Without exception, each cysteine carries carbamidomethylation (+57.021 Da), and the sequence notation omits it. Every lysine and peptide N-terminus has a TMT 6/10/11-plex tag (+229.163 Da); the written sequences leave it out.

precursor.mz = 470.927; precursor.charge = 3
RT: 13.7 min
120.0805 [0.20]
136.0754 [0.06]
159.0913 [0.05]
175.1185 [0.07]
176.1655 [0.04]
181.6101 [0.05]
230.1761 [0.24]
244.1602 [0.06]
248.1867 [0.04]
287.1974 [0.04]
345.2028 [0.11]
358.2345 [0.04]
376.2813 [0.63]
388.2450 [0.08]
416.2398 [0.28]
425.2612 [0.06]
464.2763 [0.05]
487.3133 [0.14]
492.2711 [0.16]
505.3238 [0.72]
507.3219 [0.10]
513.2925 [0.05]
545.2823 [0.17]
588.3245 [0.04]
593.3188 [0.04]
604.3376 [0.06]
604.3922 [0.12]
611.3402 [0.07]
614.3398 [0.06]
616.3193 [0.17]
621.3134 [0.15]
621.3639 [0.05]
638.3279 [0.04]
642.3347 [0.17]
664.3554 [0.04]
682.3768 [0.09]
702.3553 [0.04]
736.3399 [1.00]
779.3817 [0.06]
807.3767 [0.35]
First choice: EGEAIAWHLR
Probability correct: 0.95
Mods: only the fixed ones
Calculated mass: 1409.7618 Da
Bonds covered: 5 of 9
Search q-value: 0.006
Protein: DNA topoisomerase 1 (topA, P06612)
Protein positions: 115-124
Organism: Escherichia coli
Peak annotations:
imm W	159.0913
y1	175.1185
y3	425.2612
y4	611.3402
b4	616.3193
y5	682.3768

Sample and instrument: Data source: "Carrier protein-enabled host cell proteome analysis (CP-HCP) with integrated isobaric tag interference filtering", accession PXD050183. The sample was taken from Escherichia coli. The sample: strain: DH5-alpha; material: cell lysate digest; medium: LB broth. Digest: trypsin. Setup: Orbitrap Fusion, HCD.